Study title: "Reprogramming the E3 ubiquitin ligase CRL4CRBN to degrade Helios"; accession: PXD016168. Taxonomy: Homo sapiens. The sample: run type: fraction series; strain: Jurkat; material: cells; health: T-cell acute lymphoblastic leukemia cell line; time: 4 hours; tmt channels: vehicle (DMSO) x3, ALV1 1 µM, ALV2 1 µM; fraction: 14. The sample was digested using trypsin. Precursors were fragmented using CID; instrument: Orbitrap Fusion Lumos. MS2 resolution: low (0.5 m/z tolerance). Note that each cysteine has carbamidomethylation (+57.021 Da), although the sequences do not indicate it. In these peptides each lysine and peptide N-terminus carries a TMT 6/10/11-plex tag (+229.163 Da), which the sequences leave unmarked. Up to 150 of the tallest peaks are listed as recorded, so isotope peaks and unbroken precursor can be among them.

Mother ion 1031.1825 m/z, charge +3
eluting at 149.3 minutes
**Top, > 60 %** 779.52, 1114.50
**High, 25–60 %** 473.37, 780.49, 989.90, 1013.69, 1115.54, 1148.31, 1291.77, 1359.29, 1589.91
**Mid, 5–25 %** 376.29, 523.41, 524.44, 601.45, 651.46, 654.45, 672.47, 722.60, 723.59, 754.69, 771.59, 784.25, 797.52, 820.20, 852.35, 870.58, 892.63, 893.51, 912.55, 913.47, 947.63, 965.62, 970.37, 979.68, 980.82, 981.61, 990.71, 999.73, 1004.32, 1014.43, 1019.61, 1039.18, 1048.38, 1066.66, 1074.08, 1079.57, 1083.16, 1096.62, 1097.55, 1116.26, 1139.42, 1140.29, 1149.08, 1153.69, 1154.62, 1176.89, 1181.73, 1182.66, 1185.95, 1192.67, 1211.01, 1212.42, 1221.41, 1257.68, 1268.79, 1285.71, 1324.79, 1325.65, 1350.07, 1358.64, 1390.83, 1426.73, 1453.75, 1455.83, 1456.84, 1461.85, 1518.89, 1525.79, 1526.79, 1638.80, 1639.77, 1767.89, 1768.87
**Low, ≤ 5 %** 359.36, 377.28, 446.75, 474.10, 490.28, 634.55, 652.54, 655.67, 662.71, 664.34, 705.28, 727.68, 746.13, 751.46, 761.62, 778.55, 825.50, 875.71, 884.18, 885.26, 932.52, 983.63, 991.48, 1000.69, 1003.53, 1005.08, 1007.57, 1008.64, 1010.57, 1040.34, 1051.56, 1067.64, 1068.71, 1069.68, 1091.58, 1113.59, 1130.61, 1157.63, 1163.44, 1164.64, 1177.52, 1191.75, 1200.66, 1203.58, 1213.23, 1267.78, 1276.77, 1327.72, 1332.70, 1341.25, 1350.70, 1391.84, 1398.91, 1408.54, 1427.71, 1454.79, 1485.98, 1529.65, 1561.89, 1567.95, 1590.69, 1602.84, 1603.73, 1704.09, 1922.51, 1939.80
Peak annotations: 376.29 (y1+), 523.41 (y2+), 651.46 (y3+), 722.60 (y4+), 779.52 (y5+), 892.63 (y6+), 979.68 (y7+), 1066.66 (y8+), 1153.69 (y9+), 1267.78 (y10+), 1324.79 (y11+), 1453.75 (y12+), 784.25 (y13++), 884.18 (y15++), 989.90 (y18++), 1148.31 (y21++), 1285.71 (y24++), 797.52 (b5+), 1114.50 (b8+), 1325.65 (b11+), 1426.73 (b12+), 1525.79 (b13+), 1638.80 (b14+), 820.20 (b14++), 1767.89 (b15+), 1013.69 (b18++), 1185.95 (b22++), 1221.41 (b23++), 980.82 (y18-H2O++), 1096.62 (b8-H2O+), 754.69 (b13-H2O++), 377.28 (y1+ 13C), 524.44 (y2+ 13C), 652.54 (y3+ 13C), 723.59 (y4+ 13C), 780.49 (y5+ 13C), 893.51 (y6+ 13C), 1067.64 (y8+ 13C), 1097.55 (b8-H2O+ 13C), 1115.54 (b8+ 13C), 1154.62 (y9+ 13C), 1427.71 (b12+ 13C), 1454.79 (y12+ 13C), 1526.79 (b13+ 13C), 1639.77 (b14+ 13C), 1768.87 (b15+ 13C)
Putative peptide: EYGSMDTTPGGTVLEGNSSSIGAQFK, confident
PTMs: only the fixed ones; Mass error: +1.1 ppm; Backbone bonds with an ion: 18 of 25; Protein match: Mediator of RNA polymerase II transcription subunit 13 (MED13, Q9UHV7); Species: Homo sapiens; Observed mass: 3090.526 Da; Residues whose order the peaks leave open: E1-Y2, G3-M5, D6-T8, P9-G11